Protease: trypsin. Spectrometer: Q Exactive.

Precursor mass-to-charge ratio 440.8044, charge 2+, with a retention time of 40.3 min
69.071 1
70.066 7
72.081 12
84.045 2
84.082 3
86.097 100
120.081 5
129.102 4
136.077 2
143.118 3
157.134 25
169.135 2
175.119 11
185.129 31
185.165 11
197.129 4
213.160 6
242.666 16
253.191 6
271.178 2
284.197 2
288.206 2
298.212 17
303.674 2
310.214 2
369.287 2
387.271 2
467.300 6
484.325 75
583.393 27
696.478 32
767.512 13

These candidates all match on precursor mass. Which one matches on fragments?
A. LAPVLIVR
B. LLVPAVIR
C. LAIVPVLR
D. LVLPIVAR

Choice C, LAIVPVLR. Matched fragment ions of the b and y series: 5 for A, 4 for B, 10 for C and 3 for D.

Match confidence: firm
Ion assignments:
ion	m/z
immonium P	70.07
immonium V	72.08
immonium L/I	86.10
a2	157.13
internal-VP-CO	169.14
y1	175.12
b2	185.13
internal-IV-CO	185.17
internal-VP	197.13
internal-IV	213.16
y4++	242.67
y2-NH3	271.18
internal-AIV	284.20
y2	288.21
b3	298.21
internal-IVP	310.21
y3	387.27
y4-NH3	467.30
y4	484.33
y5	583.39
y6	696.48
y7	767.51